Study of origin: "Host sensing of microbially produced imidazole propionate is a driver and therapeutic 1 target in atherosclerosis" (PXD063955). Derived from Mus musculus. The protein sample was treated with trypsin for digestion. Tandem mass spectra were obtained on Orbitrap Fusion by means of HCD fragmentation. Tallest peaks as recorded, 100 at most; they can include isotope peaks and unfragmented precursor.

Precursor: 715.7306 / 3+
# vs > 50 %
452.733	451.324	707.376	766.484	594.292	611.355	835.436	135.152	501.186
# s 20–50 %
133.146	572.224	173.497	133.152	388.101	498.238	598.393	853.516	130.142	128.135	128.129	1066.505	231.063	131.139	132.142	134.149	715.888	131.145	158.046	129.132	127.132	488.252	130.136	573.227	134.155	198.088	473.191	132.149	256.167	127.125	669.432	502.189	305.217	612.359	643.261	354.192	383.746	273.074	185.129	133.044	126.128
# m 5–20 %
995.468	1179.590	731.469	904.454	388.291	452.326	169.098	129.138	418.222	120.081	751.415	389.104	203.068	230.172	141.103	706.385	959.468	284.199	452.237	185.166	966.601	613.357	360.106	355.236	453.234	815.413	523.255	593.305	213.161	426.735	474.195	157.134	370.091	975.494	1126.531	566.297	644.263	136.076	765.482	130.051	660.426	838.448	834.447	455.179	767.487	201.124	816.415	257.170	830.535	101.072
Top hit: none found
Observed mass: 2144.170 Da